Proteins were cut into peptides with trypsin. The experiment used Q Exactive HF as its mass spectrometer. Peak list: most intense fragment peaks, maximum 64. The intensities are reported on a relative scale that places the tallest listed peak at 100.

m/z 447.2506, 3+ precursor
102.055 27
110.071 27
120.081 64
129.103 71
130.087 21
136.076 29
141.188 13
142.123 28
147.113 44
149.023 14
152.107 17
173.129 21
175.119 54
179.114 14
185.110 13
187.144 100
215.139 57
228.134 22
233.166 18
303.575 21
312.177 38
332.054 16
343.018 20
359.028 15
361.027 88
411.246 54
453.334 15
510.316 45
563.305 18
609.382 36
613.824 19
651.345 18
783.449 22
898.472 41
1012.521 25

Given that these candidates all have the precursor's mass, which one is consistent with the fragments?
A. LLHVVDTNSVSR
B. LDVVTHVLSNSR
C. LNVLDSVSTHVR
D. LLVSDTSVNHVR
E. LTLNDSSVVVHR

The answer is LTLNDSSVVVHR, option E.

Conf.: 99%
Assigned peaks: 187.144 [a2] | 215.139 [b2] | 175.119 [y1] | 411.246 [y3] | 510.316 [y4] | 898.472 [y8] | 312.177 [y2] | 609.382 [y5] | 110.071 [imm H] | 1012.521 [y9] | 228.134 [int. LN] | 783.449 [y7] | 613.824 [y11^2] | 563.305 [y10^2]